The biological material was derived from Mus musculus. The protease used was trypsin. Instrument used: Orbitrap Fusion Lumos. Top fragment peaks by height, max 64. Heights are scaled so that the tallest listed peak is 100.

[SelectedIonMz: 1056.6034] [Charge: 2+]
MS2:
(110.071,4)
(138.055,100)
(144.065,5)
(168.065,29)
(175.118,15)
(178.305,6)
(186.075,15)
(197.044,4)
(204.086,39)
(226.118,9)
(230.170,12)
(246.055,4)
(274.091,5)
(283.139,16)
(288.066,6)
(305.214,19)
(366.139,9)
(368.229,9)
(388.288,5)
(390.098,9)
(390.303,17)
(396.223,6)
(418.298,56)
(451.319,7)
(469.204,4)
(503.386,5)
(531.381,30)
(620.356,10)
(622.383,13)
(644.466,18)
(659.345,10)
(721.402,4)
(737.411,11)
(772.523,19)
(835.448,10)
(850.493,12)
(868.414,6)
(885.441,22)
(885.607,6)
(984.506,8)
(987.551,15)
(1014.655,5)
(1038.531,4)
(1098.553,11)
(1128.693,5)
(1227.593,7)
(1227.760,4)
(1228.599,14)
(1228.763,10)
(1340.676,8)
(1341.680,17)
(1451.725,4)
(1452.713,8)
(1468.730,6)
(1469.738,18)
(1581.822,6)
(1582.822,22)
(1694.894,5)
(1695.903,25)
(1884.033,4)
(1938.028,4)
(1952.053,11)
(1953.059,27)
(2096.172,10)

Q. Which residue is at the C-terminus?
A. R, that is, arginine.

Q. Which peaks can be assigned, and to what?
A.
y_1: 175.118
y_5: 659.345
y_7: 885.441
y_8: 984.506
y_9: 1098.553
y_10: 1227.593
y_11: 1340.676
y_12: 1468.730
y_13: 1581.822
y_14: 1694.894
b_1: 418.298
b_2: 531.381
b_3: 644.466
b_4: 772.523
b_5: 885.607
b_6: 1014.655
b_7: 1128.693
b_8: 1227.760
y_7-NH3: 868.414
a_1: 390.303
a_2: 503.386
PENQ internal: 469.204
cleaved tag: 305.214

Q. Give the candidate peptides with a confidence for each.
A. [TMTpro]-LLLQIENVPENQLER, confident

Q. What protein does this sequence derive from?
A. Guanylate-binding protein 3 (Gbp3, Q61107), residues 239 to 253.

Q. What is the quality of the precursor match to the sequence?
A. The deviation from the calculated m/z of 1056.6028 is +0.5 ppm.

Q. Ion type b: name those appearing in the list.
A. b1, b2, b3, b4, b5, b6, b7 and b8.

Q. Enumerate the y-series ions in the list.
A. y1, y5, y7, y8, y9, y10, y11, y12, y13 and y14.